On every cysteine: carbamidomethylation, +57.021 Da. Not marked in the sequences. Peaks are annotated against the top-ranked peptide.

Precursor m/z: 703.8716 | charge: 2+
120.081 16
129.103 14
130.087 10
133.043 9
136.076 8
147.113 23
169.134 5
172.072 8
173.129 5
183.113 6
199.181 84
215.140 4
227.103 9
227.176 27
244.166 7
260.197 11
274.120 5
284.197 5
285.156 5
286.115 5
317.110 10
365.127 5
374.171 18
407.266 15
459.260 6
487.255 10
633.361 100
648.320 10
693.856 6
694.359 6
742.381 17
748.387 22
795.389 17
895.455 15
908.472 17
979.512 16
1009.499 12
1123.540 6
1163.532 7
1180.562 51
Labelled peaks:
* 147.113 = y1 +K
* 260.197 = y2 +I
* 407.266 = y3 +F
* 633.361 = y5 +PE
* 748.387 = y6 +D
* 895.455 = y7 +F
* 1009.499 = y8 +N
* 1123.540 = y9 +N
* 1180.562 = y10 +G
* 227.176 = b2 +LL
* 284.197 = b3 +G
* 129.103 = y1-H2O
* 130.087 = y1-NH3
* 1163.532 = y10-NH3
* 199.181 = a2
* 172.072 = internal GN
* 227.103 = internal PE
* 285.156 = internal LGN
* 286.115 = internal GNN
* 374.171 = internal PEF
* 487.255 = internal PEFI
* 120.081 = F immonium
Proposed sequence: LLGNNFDPEFIK (confidence 0.99)
Elemental formula: C66H99N15O19 | Precursor mass error: +3.2 ppm | Backbone bonds with an ion: 9 of 11 | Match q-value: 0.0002 | Source protein: Serine/threonine-protein kinase Sgk1-like isoform X1 (LOC116294059, A0A6P8HQR3) | Position in protein: 71-82 | Measured neutral mass: 1405.729 Da | Order not shown by the fragments: P8-E9
Likely also present: DSNLALFGSDLEK, charge 2, m/z 704.85; its peaks: b3 317.110, y6 648.320, y7 795.389, y8 908.472, y9 979.512

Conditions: Biological source: Actinia fragacea. Sample conditions: extract: SDT buffer protein extract, trypsin digest. Proteins were proteolysed with trypsin. Mass spectrometer Q Exactive HF, fragmentation HCD.